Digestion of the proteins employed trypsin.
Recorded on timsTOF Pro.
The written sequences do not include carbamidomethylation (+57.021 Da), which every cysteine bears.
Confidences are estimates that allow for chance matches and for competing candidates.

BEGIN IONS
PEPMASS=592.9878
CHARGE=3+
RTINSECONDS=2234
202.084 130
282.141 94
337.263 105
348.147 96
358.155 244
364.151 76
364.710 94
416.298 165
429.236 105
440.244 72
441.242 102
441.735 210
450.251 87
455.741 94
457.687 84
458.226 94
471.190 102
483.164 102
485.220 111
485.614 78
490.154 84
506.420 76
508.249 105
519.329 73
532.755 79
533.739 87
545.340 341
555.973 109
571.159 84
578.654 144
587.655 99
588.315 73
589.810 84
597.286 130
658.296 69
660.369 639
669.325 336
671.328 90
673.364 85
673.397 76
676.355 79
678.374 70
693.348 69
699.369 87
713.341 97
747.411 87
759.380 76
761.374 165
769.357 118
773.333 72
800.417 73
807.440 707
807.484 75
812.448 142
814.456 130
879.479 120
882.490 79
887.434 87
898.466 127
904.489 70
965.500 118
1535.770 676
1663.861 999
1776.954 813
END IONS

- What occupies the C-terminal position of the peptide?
  R, arginine.

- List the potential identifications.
  IKLEDVNSAFDELKR - 99%

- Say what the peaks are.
  1663.861: y14
1776.954: precursor
807.440: y6
1535.770: y13
660.369: y5
545.340: y4
441.735: b8-NH3²⁺
416.298: y3
812.448: b7
202.084: int. NS
965.500: y8
337.263: b3-H2O
441.242: b8-H2O²⁺
450.251: b8²⁺
589.810: y10²⁺
759.380: y13-H2O²⁺